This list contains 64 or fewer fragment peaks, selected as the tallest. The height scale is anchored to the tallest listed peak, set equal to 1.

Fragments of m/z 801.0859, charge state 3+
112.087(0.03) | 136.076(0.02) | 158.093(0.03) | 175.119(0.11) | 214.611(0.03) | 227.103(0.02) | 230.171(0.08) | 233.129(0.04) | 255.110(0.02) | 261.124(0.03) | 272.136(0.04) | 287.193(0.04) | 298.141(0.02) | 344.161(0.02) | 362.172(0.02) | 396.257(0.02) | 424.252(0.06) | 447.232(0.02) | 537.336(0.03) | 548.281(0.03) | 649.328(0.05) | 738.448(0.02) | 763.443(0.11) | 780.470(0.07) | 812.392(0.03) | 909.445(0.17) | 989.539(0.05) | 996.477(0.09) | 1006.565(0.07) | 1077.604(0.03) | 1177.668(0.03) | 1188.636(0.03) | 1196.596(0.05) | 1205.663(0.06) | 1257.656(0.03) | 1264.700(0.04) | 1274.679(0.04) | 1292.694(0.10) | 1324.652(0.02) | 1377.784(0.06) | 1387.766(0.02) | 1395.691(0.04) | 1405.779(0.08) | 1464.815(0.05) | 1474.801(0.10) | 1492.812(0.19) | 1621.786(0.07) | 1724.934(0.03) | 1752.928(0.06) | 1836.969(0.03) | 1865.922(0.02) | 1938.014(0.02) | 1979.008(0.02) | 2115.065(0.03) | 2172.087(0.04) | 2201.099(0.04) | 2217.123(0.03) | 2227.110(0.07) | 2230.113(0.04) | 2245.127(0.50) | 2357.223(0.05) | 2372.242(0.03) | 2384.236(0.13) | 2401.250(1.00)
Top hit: [TMT6plex]-GHLSRPEAQSLSPYTTSANR
Estimated confidence: 99%
Modified residues: a TMT 6/10/11-plex tag on the N-terminus | Elemental formula: C99[13C]4H166N31[15N]O34 | Explained intensity: 76% | Protein: Metastasis-associated protein MTA2 (MTA2, O94776) | Protein positions: 424-443 | Taxon: Homo sapiens | Precursor neutral mass: 2400.236 Da | Order not shown by the fragments: S4-R5, P6-E7, S17-N19
Ion assignments:
2401.250,p
1492.812,b12
909.445,y8
175.119,y1
763.443,b5-NH3
1292.694,b10
1474.801,b12-H2O
996.477,y9
1405.779,b11
230.171,whole tag
1006.565,b7
1621.786,y15
780.470,b5
1377.784,a11
1752.928,b14
424.252,b2
1205.663,b9
1196.596,y11
989.539,b7-NH3
649.328,y6
1464.815,a12
1264.700,a10
1395.691,y13
272.136,y2-NH3
1274.679,b10-H2O
233.129,int PY-CO
287.193,b1
537.336,b3
812.392,y7
112.087,imm(R-NH3)
1188.636,b9-NH3
2115.065,y19
1724.934,a14
261.124,int PY
1177.668,a9
1077.604,b8
548.281,y5
158.093,y1-NH3
227.103,int PE
298.141,int PEA
136.076,imm(Y)
1387.766,b11-H2O
1938.014,b16-NH3
344.161,int PYT-H2O
362.172,int PYT
396.257,a2
447.232,y4
1324.652,y12

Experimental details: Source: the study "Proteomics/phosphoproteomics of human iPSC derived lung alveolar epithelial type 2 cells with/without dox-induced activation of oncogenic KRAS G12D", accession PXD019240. The specimen is from Homo sapiens. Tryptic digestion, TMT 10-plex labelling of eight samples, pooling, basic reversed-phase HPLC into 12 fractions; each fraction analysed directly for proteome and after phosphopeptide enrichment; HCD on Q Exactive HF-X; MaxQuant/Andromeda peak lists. The protease here was trypsin. Instrument = Q Exactive HF-X. Note that fragments of known charge are reported as if singly charged.